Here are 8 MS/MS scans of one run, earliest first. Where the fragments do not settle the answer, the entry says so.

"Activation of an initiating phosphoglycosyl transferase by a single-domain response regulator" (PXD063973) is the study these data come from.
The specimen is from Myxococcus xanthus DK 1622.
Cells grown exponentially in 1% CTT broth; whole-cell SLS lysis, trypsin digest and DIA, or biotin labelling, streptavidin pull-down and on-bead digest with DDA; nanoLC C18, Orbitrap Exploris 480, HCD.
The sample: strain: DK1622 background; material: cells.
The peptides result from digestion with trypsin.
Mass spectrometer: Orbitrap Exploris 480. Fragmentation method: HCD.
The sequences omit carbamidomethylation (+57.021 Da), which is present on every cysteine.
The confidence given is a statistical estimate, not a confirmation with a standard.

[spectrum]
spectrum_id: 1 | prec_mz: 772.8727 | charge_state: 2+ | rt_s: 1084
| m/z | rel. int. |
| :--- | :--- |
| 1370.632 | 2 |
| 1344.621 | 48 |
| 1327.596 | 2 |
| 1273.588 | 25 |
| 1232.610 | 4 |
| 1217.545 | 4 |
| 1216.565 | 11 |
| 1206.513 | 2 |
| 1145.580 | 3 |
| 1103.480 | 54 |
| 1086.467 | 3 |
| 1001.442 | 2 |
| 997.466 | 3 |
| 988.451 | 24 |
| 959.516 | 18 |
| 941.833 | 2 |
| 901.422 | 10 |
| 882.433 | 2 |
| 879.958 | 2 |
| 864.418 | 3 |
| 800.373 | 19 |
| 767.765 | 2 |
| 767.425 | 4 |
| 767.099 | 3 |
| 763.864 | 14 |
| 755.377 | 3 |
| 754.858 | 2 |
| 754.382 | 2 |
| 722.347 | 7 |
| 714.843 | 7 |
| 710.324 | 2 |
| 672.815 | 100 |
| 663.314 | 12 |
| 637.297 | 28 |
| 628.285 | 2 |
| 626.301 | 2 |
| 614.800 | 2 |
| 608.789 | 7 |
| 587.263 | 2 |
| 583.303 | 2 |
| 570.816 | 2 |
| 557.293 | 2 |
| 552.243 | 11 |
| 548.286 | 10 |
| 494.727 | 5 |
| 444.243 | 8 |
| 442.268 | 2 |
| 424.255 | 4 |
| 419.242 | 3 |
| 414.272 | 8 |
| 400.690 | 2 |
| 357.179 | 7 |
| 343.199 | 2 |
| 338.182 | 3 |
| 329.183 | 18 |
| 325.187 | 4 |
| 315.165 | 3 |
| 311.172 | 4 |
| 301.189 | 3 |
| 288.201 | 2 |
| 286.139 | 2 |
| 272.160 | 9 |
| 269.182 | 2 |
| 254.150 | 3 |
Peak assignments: 288.201 [y2 +LR]; 419.242 [y3 +M]; 548.286 [y4 +E]; 663.314 [y5 +D]; 800.373 [y6 +H]; 901.422 [y7 +T]; 988.451 [y8 +S]; 494.727 [y8(2+)]; 1103.480 [y9 +D]; 552.243 [y9(2+)]; 1216.565 [y10 +I]; 608.789 [y10(2+)]; 1273.588 [y11 +G]; 637.297 [y11(2+)]; 1344.621 [y12 +A]; 672.815 [y12(2+)]; 722.347 [y13(2+) +V]; 272.160 [b3 +TVA]; 329.183 [b4 +G]; 442.268 [b5 +I]; 557.293 [b6 +D]; 882.433 [b9 +STH]; 997.466 [b10 +D]; 1370.632 [b13 +EML]; 628.285 [y11-18(2+)]; 1327.596 [y12-17]; 254.150 [b3-18]; 311.172 [b4-18]; 424.255 [b5-18]; 864.418 [b9-18]; 301.189 [a4]; 414.272 [a5]; 763.864 [precursor-18(2+)]; 286.139 [int GID]; 357.179 [int AGID]
Matches:
#1 TVAGIDSTHDEMLR (confidence 99%)
Mass error: +0.5 ppm | Cleavages seen: 13 of 13 | Taxon: Myxococcus xanthus | Cleavage: one end was not made by the enzyme | Stretches of unproven order: none

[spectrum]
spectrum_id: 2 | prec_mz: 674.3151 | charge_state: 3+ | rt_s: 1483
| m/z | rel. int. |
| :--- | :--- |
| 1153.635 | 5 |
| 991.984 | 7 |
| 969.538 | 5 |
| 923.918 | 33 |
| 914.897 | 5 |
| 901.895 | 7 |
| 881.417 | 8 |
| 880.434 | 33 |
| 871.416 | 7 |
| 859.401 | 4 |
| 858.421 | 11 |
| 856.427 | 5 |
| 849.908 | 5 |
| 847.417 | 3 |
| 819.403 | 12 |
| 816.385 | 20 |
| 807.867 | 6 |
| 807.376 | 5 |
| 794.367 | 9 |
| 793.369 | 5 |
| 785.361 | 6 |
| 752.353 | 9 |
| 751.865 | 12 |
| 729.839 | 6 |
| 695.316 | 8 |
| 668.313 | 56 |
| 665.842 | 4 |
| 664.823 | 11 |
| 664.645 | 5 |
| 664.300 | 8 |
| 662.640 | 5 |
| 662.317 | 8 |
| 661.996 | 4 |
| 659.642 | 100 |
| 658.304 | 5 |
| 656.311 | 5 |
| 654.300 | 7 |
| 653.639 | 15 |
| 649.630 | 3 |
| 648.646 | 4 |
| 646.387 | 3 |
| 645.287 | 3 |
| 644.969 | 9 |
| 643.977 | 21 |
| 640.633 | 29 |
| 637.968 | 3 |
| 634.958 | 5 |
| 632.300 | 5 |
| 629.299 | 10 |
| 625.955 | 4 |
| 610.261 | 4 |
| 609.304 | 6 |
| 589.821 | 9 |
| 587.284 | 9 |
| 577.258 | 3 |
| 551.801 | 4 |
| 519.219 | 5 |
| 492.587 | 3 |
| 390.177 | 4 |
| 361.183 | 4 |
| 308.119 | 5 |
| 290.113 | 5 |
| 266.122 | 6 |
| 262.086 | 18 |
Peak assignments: no ion series assigned
Matches: no confident match

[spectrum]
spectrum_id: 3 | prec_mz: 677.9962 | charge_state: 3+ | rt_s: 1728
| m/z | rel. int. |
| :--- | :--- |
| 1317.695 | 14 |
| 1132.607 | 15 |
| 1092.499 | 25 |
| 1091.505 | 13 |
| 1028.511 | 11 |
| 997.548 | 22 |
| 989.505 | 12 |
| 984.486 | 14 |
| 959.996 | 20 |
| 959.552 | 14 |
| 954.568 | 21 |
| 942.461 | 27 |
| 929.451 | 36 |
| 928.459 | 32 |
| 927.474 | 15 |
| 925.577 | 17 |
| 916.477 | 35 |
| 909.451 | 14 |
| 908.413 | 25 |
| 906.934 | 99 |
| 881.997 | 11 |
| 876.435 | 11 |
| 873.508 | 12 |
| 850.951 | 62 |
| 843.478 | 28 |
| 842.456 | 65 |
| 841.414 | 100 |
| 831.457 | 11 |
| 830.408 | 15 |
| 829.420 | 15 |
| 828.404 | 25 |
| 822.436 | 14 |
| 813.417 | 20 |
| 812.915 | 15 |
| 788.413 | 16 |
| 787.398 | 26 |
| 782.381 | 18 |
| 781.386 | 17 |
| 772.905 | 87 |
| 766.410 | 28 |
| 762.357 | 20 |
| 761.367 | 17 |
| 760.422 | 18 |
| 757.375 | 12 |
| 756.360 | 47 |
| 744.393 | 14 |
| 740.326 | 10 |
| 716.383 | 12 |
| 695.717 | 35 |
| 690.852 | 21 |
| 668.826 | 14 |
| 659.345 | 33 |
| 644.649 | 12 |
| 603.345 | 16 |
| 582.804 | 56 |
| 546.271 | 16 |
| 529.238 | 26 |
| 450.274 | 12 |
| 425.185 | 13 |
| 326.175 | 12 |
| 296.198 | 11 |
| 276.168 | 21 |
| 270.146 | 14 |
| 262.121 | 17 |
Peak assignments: 276.168 [y2 +TR]; 582.804 [y9(2+)]; 690.852 [y11(2+) +TD]; 756.360 [y12(2+) +M]; 812.915 [y13(2+) +L]; 841.414 [y14(2+) +G]; 906.934 [y15(2+) +M]; 942.461 [y16(2+) +A]; 813.417 [y13(2+) iso1]
Matches:
#1 FAMGLMTDIREPTYETR via the M+1 peak (confidence 99%)
Cleavages seen: 8 of 16 | Taxon: Myxococcus xanthus | Stretches of unproven order: T7-D8, I9-E15, T16-R17

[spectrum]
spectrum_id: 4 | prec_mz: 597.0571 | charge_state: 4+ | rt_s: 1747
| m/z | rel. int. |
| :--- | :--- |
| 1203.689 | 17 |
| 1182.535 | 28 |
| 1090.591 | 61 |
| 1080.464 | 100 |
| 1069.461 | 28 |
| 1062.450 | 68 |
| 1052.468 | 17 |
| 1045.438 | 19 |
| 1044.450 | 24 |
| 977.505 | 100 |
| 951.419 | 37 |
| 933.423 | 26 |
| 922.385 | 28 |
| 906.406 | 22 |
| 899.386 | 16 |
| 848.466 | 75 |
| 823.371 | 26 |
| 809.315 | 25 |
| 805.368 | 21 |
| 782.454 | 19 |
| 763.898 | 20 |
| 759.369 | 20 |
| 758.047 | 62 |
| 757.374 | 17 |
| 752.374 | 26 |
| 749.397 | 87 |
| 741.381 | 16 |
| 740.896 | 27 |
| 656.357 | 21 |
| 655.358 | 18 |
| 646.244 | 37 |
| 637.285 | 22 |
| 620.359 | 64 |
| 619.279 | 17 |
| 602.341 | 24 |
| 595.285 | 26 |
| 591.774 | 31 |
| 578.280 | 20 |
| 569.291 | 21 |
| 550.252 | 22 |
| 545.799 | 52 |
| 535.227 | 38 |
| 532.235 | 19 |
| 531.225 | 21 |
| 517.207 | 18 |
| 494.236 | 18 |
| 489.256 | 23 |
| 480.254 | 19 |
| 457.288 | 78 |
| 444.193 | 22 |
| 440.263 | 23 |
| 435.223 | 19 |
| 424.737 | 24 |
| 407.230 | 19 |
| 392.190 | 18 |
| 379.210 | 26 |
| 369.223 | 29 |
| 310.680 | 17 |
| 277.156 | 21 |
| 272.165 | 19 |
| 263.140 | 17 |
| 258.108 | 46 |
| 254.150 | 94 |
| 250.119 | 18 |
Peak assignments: 457.288 [y4]; 620.359 [y5 +Y]; 310.680 [y5(2+)]; 749.397 [y6 +E]; 848.466 [y7 +V]; 424.737 [y7(2+)]; 977.505 [y8 +E]; 489.256 [y8(2+)]; 1090.591 [y9 +L]; 545.799 [y9(2+)]; 1203.689 [y10 +L]; 602.341 [y10(2+)]; 740.896 [y12(2+) +NY]; 758.047 [y19(3+)]; 1182.535 [b10]; 591.774 [b10(2+)]; 440.263 [y4-17]; 480.254 [y8-18(2+)]
Matches:
#1 IN(deam)GKDQTFNYLLEVEYPGKR (confidence 80%)
#2 INGKDQTFN(deam)YLLEVEYPGKR (confidence 5%)
Taxon: Myxococcus xanthus

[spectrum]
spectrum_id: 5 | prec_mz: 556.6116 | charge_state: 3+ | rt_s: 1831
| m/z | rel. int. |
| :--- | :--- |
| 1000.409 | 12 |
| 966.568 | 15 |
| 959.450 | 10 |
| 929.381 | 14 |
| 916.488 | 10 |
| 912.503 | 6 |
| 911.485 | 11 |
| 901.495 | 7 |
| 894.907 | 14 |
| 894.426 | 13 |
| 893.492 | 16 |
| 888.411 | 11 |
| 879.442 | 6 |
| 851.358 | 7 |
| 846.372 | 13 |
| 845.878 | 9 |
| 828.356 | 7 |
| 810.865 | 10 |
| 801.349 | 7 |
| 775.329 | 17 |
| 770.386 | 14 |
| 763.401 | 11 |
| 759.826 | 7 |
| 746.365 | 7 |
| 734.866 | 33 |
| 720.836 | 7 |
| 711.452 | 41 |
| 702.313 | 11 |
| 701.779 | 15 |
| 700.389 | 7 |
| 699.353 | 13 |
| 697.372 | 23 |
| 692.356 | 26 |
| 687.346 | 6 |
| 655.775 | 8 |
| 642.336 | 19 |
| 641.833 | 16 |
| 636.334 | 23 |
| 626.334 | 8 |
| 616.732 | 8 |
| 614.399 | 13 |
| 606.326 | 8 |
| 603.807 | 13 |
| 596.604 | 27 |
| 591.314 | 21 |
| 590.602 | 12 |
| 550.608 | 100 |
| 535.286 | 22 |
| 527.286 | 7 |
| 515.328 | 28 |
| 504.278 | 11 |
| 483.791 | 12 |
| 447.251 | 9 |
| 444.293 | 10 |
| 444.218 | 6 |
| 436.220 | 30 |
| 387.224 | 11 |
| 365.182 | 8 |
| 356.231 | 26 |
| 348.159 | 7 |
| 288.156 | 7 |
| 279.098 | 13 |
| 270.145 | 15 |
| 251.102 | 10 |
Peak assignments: 504.278 [y4]; 591.314 [y5 +S]; 692.356 [y6 +T]; 763.401 [y7 +A]; 606.326 [y11(2+)]; 641.833 [y12(2+) +A]; 699.353 [y13(2+) +D]; 734.866 [y14(2+) +A]; 770.386 [y15(2+) +A]; 746.365 [y7-17]; 775.329 [b8-17]; 888.411 [b9-17]; 959.450 [b10-17]; 550.608 [precursor-18(3+)]; 270.145 [int SSL-18]; 288.156 [int SSL]; 642.336 [y12(2+) iso1]
Matches:
#1 QAADAALELATSSLER with a sodium ion in place of a proton (+21.982 Da); the site is not settled (confidence 90%)
Taxon: Myxococcus xanthus

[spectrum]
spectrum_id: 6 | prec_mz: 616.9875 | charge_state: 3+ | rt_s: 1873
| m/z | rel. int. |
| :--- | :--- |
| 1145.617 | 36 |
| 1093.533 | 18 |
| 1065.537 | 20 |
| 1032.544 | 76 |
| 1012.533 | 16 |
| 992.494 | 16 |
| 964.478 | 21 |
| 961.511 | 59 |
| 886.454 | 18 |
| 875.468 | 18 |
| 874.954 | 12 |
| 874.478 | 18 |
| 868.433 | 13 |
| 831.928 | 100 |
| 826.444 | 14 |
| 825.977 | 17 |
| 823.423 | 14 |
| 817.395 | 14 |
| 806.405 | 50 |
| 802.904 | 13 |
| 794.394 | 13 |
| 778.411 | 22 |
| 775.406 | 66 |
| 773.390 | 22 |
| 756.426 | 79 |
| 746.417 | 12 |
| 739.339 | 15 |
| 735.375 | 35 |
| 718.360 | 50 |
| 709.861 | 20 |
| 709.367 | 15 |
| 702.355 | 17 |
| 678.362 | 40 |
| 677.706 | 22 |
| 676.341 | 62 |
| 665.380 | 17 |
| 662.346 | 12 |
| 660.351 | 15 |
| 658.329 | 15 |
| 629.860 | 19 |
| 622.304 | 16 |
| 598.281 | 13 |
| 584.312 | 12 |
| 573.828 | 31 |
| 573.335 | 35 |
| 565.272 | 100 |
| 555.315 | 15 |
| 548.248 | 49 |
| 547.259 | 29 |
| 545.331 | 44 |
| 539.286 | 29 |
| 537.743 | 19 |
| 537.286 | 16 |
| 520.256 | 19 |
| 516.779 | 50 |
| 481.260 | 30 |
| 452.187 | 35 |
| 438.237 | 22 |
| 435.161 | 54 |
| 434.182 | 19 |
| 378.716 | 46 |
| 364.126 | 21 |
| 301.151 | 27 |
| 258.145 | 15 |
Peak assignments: 545.331 [y5]; 756.426 [y7 +PN]; 378.716 [y7(2+)]; 718.360 [y12(2+)]; 831.928 [y14(2+) +NI]; 301.151 [b3 +SVN]; 806.405 [b7]; 992.494 [b8 +W]; 1093.533 [b9 +T]; 709.367 [y12-18(2+)]; 823.423 [y14-17(2+)]; 778.411 [a7]; 1065.537 [a9]
Matches:
#1 SVNIQLEWTPNPSTLK plus a sodium ion in place of a proton (+21.982 Da), site not determined (confidence 40%)
#2 none of these (confidence 60%)

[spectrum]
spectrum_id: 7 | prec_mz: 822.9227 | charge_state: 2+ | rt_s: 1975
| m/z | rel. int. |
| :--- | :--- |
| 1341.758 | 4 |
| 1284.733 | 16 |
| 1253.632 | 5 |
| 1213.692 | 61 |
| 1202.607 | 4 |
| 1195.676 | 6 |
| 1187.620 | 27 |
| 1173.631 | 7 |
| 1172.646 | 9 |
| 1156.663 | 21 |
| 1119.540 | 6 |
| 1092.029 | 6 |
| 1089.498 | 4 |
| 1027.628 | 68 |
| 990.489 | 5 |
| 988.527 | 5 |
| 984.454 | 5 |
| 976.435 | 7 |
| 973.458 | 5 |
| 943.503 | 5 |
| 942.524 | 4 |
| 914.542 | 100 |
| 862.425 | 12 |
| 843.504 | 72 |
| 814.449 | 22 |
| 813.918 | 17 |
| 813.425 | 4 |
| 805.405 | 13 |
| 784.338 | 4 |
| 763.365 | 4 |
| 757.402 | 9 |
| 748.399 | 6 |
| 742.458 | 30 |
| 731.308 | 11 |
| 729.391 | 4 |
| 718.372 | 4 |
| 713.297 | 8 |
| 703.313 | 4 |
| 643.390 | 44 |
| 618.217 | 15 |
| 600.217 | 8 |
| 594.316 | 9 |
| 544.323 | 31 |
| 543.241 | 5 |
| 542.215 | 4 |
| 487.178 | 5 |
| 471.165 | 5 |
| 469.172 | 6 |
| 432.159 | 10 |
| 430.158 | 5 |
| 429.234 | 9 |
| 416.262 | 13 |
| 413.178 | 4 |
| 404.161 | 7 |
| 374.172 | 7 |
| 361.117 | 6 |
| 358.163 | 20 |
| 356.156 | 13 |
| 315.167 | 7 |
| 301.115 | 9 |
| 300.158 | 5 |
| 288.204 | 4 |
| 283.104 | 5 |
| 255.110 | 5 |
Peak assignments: 288.204 [y2 +LR]; 416.262 [y3 +Q]; 544.323 [y4 +Q]; 643.390 [y5 +V]; 742.458 [y6 +V]; 843.504 [y7 +T]; 914.542 [y8 +A]; 1027.628 [y9 +L]; 1156.663 [y10 +E]; 1213.692 [y11 +G]; 1284.733 [y12 +A]; 1341.758 [y13 +G]; 757.402 [y15(2+) +GN(deam)]; 361.117 [b4]; 432.159 [b5 +A]; 618.217 [b7 +GE]; 731.308 [b8 +L]; 1195.676 [y11-18]; 748.399 [y15-18(2+)]; 471.165 [b6-18]; 600.217 [b7-18]; 713.297 [b8-18]; 784.338 [b9-18]; 984.454 [b11-18]; 404.161 [a5]; 703.313 [a8]; 813.918 [precursor-18(2+)]; 300.158 [int GEL]; 301.115 [int GN(deam)GA]
Matches:
#1 MGN(deam)GAGELATVVQQLR (confidence 95%)
Mass error: +0.5 ppm | Cleavages seen: 13 of 15 | Taxon: Myxococcus xanthus | Stretches of unproven order: G2-N3, L15-R16

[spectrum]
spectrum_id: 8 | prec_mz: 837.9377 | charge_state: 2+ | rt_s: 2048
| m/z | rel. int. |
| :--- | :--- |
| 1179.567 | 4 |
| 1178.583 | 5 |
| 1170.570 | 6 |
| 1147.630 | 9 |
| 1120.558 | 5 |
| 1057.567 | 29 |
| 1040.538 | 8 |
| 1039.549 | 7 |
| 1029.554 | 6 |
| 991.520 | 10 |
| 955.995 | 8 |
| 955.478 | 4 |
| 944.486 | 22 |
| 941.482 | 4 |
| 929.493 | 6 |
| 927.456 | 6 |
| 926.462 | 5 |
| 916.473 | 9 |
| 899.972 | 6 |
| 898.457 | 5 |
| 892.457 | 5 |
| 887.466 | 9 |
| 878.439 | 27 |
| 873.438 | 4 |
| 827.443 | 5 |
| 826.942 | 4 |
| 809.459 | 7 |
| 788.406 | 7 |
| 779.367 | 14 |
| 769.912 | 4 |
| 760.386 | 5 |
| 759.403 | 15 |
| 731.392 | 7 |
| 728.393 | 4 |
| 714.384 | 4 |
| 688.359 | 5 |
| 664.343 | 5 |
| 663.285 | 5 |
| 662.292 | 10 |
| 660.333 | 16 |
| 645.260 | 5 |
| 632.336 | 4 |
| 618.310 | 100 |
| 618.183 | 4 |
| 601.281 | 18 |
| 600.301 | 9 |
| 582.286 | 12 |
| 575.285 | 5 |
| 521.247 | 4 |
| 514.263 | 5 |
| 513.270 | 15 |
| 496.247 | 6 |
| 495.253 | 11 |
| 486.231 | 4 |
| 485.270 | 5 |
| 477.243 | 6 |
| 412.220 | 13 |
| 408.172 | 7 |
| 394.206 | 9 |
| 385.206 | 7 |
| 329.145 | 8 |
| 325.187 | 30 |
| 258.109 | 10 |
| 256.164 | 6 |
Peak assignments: 408.172 [y4]; 521.247 [y5 +L]; 618.310 [y6 +P]; 731.392 [y7 +L]; 788.406 [y8 +G]; 916.473 [y9 +Q]; 256.164 [b3 +ALA]; 385.206 [b4 +E]; 513.270 [b5 +Q]; 660.333 [b6 +F]; 759.403 [b7 +V]; 887.466 [b8 +Q]; 944.486 [b9 +G]; 1057.567 [b10 +L]; 600.301 [y6-18]; 601.281 [y6-17]; 898.457 [y9-18]; 495.253 [b5-18]; 496.247 [b5-17]; 926.462 [b9-18]; 927.456 [b9-17]; 1039.549 [b10-18]; 1040.538 [b10-17]; 485.270 [a5]; 632.336 [a6]; 258.109 [int EQ]; 325.187 [int PLN]; 329.145 [int AEQ]; 412.220 [int PLNS]
Matches:
#1 ALAEQFVQGLPLNSTS (confidence 99%)
Mass error: -1.0 ppm | Cleavages seen: 10 of 15 | Taxon: Myxococcus xanthus | Cleavage: one end was not made by the enzyme | Stretches of unproven order: A1-A3, N13-S16